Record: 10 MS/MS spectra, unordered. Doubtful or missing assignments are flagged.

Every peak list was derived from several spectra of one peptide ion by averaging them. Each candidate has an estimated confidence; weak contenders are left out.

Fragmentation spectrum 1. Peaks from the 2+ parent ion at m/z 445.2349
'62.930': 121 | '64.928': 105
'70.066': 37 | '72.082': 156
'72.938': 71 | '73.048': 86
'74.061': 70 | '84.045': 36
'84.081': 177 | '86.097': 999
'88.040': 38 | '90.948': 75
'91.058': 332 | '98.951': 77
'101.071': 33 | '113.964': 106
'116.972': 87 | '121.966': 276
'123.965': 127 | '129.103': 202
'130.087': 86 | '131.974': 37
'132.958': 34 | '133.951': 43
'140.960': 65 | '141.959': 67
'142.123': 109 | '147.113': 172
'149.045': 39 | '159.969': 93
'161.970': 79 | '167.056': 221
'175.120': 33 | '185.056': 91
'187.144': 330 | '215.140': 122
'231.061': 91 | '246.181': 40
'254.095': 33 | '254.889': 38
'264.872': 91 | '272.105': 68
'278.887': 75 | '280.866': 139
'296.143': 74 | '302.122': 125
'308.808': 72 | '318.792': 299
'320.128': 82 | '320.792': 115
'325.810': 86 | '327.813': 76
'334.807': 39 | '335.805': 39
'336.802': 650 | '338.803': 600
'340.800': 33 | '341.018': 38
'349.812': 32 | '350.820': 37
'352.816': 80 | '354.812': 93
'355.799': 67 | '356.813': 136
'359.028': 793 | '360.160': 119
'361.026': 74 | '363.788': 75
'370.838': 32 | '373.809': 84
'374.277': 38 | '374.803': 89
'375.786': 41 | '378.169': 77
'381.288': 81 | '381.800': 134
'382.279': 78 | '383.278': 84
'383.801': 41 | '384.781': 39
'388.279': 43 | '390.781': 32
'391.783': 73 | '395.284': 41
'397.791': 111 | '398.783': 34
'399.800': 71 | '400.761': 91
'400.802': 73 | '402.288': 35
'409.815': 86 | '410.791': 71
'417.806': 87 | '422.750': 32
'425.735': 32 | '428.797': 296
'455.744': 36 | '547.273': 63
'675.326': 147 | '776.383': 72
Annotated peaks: {"147.113": "y1", "246.181": "y2", "547.273": "y5", "675.326": "y6", "776.383": "y7", "215.140": "b2", "129.103": "y1-H2O", "130.087": "y1-NH3", "187.144": "a2", "72.082": "imm V", "74.061": "imm T", "84.045": "imm Q-NH3", "84.081": "imm K-NH3", "86.097": "imm L/I", "88.040": "imm D", "101.071": "imm Q"}
Peptide: LTQDDAVK [near certain]
Mods: none; Stretches of unproven order: D4-A6

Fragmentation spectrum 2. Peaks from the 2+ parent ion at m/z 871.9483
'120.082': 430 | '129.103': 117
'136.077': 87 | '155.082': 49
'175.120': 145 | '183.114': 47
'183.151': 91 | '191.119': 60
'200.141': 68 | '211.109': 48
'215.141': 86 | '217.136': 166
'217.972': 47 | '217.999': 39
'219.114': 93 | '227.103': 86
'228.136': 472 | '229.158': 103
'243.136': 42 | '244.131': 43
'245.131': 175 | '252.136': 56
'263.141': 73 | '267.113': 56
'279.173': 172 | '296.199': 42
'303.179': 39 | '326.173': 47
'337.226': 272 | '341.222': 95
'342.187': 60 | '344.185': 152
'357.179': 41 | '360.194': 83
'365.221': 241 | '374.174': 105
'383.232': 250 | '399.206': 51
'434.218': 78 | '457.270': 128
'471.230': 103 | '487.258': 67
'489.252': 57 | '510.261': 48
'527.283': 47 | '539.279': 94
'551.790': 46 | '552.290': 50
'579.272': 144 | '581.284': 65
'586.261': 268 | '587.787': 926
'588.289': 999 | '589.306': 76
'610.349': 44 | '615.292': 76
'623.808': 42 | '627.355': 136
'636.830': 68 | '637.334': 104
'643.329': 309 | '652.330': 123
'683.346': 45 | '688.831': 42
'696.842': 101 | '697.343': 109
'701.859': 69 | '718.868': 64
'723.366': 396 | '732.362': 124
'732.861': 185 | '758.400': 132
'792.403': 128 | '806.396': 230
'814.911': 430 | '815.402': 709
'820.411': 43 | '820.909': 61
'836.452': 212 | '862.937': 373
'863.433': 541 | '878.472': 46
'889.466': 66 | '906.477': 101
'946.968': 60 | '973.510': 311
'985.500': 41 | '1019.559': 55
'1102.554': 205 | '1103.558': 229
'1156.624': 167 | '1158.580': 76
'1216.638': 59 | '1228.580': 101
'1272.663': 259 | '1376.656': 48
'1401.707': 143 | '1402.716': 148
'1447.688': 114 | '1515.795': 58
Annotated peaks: {"175.120": "y1", "303.179": "y2", "434.218": "y3", "581.284": "y4", "652.330": "y5", "723.366": "y6", "836.452": "y7", "973.510": "y8", "487.258": "y8²⁺", "1102.554": "y9", "551.790": "y9²⁺", "1272.663": "y11", "636.830": "y11²⁺", "1401.707": "y12", "815.402": "y14²⁺", "806.396": "y14-H2O²⁺", "211.109": "b2-H2O", "510.261": "b5-H2O", "862.937": "prec-H2O²⁺", "863.433": "prec-NH3²⁺", "120.082": "imm F", "552.290": "y9²⁺+i", "637.334": "y11²⁺+i", "1103.558": "y9+i", "1402.716": "y12+i"}
Peptide: LN(+0.98)LEGLEHIAAFMQR [near certain]
Mods: deamidation on N2; Stretches of unproven order: N2-L3, G5-L6

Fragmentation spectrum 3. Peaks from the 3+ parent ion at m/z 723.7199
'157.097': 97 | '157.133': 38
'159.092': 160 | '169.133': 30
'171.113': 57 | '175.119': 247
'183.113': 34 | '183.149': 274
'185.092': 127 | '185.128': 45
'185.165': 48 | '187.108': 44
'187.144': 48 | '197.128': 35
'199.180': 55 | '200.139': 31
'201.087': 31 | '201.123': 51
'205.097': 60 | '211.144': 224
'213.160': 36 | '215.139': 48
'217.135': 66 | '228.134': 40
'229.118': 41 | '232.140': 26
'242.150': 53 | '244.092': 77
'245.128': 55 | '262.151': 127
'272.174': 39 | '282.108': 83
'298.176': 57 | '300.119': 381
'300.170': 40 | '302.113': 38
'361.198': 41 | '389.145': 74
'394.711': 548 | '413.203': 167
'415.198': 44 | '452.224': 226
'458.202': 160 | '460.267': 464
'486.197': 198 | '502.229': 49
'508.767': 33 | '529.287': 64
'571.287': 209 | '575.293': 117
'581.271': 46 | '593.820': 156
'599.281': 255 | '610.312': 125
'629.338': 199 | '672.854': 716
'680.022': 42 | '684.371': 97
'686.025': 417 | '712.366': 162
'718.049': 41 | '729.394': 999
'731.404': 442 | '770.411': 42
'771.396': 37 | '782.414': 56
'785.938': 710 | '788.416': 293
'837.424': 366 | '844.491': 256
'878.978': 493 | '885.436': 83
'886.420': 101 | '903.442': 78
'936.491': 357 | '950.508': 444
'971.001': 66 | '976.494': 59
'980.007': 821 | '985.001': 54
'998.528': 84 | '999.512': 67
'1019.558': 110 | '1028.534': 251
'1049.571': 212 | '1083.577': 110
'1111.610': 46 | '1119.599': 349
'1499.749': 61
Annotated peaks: {"175.119": "y1", "361.198": "y2", "460.267": "y3", "575.293": "y4", "788.416": "y6", "394.711": "y6²⁺", "903.442": "y7", "452.224": "y7²⁺", "508.767": "y8²⁺", "593.820": "y10²⁺", "629.338": "y11²⁺", "672.854": "y12²⁺", "729.394": "y13²⁺", "785.938": "y14²⁺", "878.978": "y15²⁺", "936.491": "y16²⁺", "980.007": "y17²⁺", "1028.534": "y18²⁺", "686.025": "y18³⁺", "211.144": "b2", "298.176": "b3", "413.203": "b4", "599.281": "b5", "712.366": "b6", "771.396": "y6-NH3", "886.420": "y7-NH3", "971.001": "y17-H2O²⁺", "581.271": "b5-H2O", "183.149": "a2", "571.287": "a5", "684.371": "a6", "718.049": "prec-NH3³⁺", "157.097": "PS-CO internal", "171.113": "GL internal", "183.113": "LS-H2O internal", "185.092": "PS internal", "201.123": "LS internal", "229.118": "IN(+0.98) internal", "242.150": "AGL internal", "272.174": "WL-CO internal", "282.108": "PSD-H2O internal", "300.119": "PSD internal", "300.170": "WL internal", "302.113": "DW internal", "389.145": "SDW internal", "415.198": "DWL internal", "486.197": "PSDW internal", "502.229": "SDWL internal", "159.092": "imm W"}
Peptide: LPSDWLLSAGLIN(+0.98)GRN(+0.98)VWR [near certain]
Mods: deamidation on N13 and deamidation on N16; Stretches of unproven order: G10-L11, G14-R15

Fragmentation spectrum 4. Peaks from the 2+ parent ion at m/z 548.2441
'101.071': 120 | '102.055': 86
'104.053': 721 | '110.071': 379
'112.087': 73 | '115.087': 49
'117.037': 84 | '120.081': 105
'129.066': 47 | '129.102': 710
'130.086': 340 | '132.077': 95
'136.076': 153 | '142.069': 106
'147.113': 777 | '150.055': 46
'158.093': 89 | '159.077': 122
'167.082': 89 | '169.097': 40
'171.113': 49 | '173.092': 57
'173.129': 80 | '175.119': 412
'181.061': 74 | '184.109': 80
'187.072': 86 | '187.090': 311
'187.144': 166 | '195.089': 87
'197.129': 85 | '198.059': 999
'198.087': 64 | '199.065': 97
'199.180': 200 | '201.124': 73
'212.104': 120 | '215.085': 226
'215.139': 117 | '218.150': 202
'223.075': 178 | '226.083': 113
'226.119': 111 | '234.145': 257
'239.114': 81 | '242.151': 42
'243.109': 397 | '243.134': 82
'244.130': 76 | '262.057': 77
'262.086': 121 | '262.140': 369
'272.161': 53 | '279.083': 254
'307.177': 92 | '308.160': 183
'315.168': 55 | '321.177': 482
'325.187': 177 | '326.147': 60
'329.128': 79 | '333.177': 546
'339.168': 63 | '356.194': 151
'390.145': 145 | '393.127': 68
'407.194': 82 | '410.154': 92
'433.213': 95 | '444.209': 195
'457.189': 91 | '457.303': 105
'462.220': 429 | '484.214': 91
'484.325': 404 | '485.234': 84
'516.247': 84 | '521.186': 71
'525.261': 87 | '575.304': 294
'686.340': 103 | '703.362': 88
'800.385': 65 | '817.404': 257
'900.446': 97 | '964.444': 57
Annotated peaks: {"147.113": "y1", "262.140": "y2", "333.177": "y3", "462.220": "y4", "575.304": "y5", "703.362": "y6", "817.404": "y7", "964.444": "y8", "279.083": "b2", "393.127": "b3", "521.186": "b4", "129.102": "y1-H2O", "130.086": "y1-NH3", "244.130": "y2-H2O", "315.168": "y3-H2O", "444.209": "y4-H2O", "686.340": "y6-NH3", "800.385": "y7-NH3", "900.446": "y8-CH4SO", "215.085": "b2-CH4SO", "329.128": "b3-CH4SO", "457.189": "b4-CH4SO", "516.247": "prec-CH4SO²⁺", "356.194": "NQI internal", "390.145": "M(+15.99)NQ internal", "485.234": "NQIE internal", "101.071": "imm Q", "102.055": "imm E", "104.053": "imm M"}
Peptide: MM(+15.99)NQIEADK [likely]; or M(+15.99)MNQIEADK [long shot]

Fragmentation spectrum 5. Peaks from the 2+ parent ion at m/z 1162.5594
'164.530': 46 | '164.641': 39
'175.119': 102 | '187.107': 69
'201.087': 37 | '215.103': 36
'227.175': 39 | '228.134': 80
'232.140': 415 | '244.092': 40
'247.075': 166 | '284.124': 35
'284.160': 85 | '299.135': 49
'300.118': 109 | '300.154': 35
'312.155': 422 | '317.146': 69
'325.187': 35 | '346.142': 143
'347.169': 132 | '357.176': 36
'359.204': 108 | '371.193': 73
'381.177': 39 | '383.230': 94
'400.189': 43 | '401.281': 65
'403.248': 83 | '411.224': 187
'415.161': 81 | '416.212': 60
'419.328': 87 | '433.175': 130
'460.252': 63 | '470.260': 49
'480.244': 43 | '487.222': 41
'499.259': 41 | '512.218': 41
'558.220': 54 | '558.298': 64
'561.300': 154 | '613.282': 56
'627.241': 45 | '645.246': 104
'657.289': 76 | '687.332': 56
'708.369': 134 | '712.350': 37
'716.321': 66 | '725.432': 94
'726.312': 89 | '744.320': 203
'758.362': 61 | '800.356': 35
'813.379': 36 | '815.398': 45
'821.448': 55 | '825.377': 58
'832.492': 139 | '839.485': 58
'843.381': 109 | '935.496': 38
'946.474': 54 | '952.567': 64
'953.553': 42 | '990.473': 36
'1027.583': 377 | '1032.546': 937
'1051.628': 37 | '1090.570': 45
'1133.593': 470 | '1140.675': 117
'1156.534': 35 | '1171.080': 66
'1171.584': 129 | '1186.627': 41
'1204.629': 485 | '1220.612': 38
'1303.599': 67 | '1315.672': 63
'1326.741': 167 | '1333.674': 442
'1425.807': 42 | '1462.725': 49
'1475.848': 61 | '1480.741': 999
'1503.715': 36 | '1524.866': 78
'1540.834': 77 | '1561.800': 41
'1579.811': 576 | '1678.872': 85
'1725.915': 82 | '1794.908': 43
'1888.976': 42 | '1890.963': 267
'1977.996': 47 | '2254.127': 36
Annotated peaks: {"175.119": "y1", "232.140": "y2", "347.169": "y3", "460.252": "y4", "561.300": "y5", "708.369": "y6", "821.448": "y7", "1794.908": "y16", "946.474": "y17²⁺", "247.075": "b2", "346.142": "b3", "433.175": "b4", "645.246": "b6", "744.320": "b7", "843.381": "b8", "990.473": "b9", "415.161": "b4-H2O", "512.218": "b5-H2O", "627.241": "b6-H2O", "726.312": "b7-H2O", "825.377": "b8-H2O", "716.321": "a7", "815.398": "a8", "284.160": "VSP internal", "300.118": "SPD internal", "312.155": "PDV internal", "411.224": "PDVV internal", "558.298": "PDVVF internal", "687.332": "PDVVFE internal"}
Peptide: MDVSPDVVFEATPN(+0.98)LFTLDGR [near certain]
Mods: deamidation on N14; Stretches of unproven order: M1-D2, E10-N14

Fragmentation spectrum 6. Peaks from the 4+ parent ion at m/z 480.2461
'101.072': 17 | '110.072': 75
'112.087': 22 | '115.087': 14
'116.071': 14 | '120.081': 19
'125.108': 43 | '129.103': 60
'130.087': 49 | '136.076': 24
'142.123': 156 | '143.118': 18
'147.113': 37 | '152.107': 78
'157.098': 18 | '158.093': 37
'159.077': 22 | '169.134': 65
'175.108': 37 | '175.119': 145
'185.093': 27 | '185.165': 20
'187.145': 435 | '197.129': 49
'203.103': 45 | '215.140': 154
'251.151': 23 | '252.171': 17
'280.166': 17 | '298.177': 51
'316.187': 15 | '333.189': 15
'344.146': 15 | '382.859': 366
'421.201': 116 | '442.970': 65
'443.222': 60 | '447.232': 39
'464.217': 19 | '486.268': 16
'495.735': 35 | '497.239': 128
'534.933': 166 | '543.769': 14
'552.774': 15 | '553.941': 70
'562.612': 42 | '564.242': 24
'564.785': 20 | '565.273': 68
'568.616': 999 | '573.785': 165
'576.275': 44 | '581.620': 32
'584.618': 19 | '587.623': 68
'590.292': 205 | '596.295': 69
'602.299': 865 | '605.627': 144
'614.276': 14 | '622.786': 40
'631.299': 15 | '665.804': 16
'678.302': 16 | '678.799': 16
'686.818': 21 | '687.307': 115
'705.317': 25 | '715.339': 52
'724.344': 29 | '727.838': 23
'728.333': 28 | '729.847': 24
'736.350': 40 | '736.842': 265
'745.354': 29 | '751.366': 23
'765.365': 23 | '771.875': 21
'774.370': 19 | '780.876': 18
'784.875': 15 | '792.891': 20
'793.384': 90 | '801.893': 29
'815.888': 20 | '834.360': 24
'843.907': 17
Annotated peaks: {"175.119": "y1", "333.189": "y3", "447.232": "y4", "576.275": "y5", "705.317": "y6", "834.360": "y7", "495.735": "y8²⁺", "573.785": "y9²⁺", "382.859": "y9³⁺", "631.299": "y10²⁺", "421.201": "y10³⁺", "464.217": "y11³⁺", "745.354": "y12²⁺", "497.239": "y12³⁺", "801.893": "y13²⁺", "534.933": "y13³⁺", "568.616": "y14³⁺", "602.299": "y15³⁺", "215.140": "b2", "316.187": "b3", "158.093": "y1-NH3", "687.307": "y6-H2O", "564.785": "y9-H2O²⁺", "565.273": "y9-NH3²⁺", "622.786": "y10-NH3²⁺", "686.818": "y11-H2O²⁺", "736.842": "y12-NH3²⁺", "792.891": "y13-H2O²⁺", "843.907": "y14-NH3²⁺", "197.129": "b2-H2O", "298.177": "b3-H2O", "784.875": "b13-NH3²⁺", "187.145": "a2", "159.077": "SA internal", "175.108": "TT-CO internal", "185.093": "TT-H2O internal", "203.103": "TT internal", "344.146": "VED internal", "112.087": "imm R-NH3"}
Peptide: LTTIVEDRREEENSAR [near certain]
Mods: none; Stretches of unproven order: S14-A15

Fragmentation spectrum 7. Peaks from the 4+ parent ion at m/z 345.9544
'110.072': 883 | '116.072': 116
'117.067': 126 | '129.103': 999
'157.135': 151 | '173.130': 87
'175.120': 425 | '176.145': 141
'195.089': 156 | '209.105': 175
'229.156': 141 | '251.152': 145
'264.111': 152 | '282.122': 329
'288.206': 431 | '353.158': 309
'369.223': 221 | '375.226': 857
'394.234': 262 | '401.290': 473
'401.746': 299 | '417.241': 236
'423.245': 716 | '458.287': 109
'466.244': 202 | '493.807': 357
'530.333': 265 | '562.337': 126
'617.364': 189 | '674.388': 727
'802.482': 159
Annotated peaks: {"175.120": "y1", "288.206": "y2", "401.290": "y3", "530.333": "y4", "617.364": "y5", "674.388": "y6", "802.482": "y7", "401.746": "y7²⁺", "458.287": "y8²⁺", "493.807": "y9²⁺", "562.337": "y10²⁺", "375.226": "y10³⁺", "394.234": "y11³⁺", "423.245": "y12³⁺", "466.244": "b5", "417.241": "b9-H2O²⁺", "173.130": "a2", "195.089": "GH internal", "209.105": "HA internal", "264.111": "SGH-H2O internal", "282.122": "SGH internal", "353.158": "SGHA internal", "110.072": "imm H"}
Peptide: LSGHALKGSEIIR [near certain]
Mods: none; Stretches of unproven order: none

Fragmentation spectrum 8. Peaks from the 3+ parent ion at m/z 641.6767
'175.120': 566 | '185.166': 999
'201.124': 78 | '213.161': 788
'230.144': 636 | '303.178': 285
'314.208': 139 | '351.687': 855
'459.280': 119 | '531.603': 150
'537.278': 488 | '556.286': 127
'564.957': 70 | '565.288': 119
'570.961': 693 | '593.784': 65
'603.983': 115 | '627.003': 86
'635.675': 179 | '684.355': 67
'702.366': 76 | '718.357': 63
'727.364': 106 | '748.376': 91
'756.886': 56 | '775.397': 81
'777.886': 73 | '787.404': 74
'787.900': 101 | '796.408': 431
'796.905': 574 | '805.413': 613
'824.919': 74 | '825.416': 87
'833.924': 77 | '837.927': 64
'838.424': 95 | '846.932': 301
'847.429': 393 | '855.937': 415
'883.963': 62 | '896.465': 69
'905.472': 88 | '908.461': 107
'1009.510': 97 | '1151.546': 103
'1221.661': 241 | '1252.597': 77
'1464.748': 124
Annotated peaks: {"175.120": "y1", "459.280": "y3", "230.144": "y3²⁺", "702.366": "y6", "351.687": "y6²⁺", "593.784": "y11²⁺", "756.886": "y14²⁺", "805.413": "y15²⁺", "537.278": "y15³⁺", "855.937": "y16²⁺", "570.961": "y16³⁺", "905.472": "y17²⁺", "603.983": "y17³⁺", "213.161": "b2", "314.208": "b3", "1221.661": "b12", "1464.748": "b15", "796.905": "b16²⁺", "684.355": "y6-H2O", "748.376": "y14-NH3²⁺", "796.408": "y15-H2O²⁺", "846.932": "y16-H2O²⁺", "847.429": "y16-NH3²⁺", "896.465": "y17-H2O²⁺", "787.900": "b16-H2O²⁺", "185.166": "a2", "635.675": "prec-H2O³⁺", "201.124": "VT internal"}
Peptide: LVTPGIRPQGSDAGDQRR [near certain]
Mods: none; Stretches of unproven order: G5-R7, P8-D12, A13-D15

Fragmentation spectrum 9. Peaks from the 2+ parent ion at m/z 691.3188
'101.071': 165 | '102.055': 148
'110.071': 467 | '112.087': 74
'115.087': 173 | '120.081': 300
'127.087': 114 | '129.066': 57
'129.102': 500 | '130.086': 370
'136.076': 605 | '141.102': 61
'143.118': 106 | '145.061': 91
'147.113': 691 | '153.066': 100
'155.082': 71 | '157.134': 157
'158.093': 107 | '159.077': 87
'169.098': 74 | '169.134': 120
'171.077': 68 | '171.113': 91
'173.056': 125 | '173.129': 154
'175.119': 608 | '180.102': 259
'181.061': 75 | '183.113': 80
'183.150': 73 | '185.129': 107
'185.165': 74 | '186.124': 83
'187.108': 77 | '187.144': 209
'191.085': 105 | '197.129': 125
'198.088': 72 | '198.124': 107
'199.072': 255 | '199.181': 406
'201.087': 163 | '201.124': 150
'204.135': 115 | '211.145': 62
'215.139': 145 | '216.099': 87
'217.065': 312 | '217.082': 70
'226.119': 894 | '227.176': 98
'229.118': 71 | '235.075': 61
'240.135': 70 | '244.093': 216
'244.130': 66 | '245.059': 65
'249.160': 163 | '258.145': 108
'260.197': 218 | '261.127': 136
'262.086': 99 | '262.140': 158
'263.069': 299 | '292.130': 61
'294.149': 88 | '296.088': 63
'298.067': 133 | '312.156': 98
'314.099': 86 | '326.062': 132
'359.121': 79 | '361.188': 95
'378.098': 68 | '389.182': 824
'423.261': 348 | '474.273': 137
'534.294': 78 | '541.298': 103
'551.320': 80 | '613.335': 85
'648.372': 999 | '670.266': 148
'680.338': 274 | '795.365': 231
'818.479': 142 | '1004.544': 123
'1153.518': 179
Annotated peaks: {"147.113": "y1", "260.197": "y2", "423.261": "y3", "551.320": "y4", "648.372": "y5", "818.479": "y7", "1004.544": "y9", "263.069": "b2", "378.098": "b3", "129.102": "y1-H2O", "130.086": "y1-NH3", "534.294": "y4-NH3", "199.072": "b2-CH4SO", "245.059": "b2-H2O", "314.099": "b3-CH4SO", "670.266": "b7-CH4SO", "235.075": "a2", "244.093": "GEG internal", "359.121": "N(+0.98)GEG internal", "389.182": "PQY internal", "101.071": "imm Q", "102.055": "imm E", "136.076": "imm Y"}
Peptide: M(+15.99)DN(+0.98)GEGLPQYIK [near certain]
Mods: oxidation on M1 and deamidation on N3; Stretches of unproven order: M1-D2, G4-E5, G6-L7

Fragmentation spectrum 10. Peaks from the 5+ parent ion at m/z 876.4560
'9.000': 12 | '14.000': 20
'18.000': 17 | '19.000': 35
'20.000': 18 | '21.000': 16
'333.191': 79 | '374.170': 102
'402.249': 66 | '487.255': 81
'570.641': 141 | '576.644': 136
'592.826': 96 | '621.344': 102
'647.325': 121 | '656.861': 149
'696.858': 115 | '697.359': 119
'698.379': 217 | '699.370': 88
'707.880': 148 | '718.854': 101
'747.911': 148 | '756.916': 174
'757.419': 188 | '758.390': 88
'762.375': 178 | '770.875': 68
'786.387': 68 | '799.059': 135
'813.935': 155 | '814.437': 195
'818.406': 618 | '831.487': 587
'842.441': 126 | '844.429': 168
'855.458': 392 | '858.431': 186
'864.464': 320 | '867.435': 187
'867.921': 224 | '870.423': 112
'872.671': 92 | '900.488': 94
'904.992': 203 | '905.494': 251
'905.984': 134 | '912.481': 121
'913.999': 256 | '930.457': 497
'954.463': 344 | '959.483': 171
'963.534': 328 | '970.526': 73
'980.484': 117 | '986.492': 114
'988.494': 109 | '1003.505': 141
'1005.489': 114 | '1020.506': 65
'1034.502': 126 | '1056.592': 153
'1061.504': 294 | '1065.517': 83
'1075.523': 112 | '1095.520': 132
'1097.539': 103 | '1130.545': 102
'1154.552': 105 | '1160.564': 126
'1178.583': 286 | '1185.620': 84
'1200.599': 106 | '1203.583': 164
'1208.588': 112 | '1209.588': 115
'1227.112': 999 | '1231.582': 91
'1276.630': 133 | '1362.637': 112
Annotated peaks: {"333.191": "y2", "930.457": "y7", "1061.504": "y8", "1160.564": "y9", "1231.582": "y10", "1362.637": "y11", "986.492": "y16²⁺", "1178.583": "y20²⁺", "1227.112": "y21²⁺", "818.406": "y21³⁺", "1276.630": "y22²⁺", "1065.517": "y28³⁺", "621.344": "b5", "831.487": "b7", "1056.592": "b10", "592.826": "b11²⁺", "656.861": "b12²⁺", "756.916": "b14²⁺", "813.935": "b15²⁺", "864.464": "b16²⁺", "576.644": "b16³⁺", "913.999": "b17²⁺", "963.534": "b18²⁺", "814.437": "b7-NH3", "698.379": "b13-H2O²⁺", "747.911": "b14-H2O²⁺", "855.458": "b16-H2O²⁺", "904.992": "b17-H2O²⁺", "905.494": "b17-NH3²⁺", "757.419": "b14²⁺+i", "905.984": "b17-NH3²⁺+i"}
Peptide: LVHRDPLPGAQQTVNTVVPPSLSAHC(+57.02)LKMAVMPEEELWK [very likely]
Mods: carbamidomethylation on C26; Stretches of unproven order: L1-D5, P6-L7, P8-A10, T13-V14, P20-S23, A24-K28, P33-L37, W38-K39

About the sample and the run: The sample derives from Escherichia coli. Dissociation method: HCD.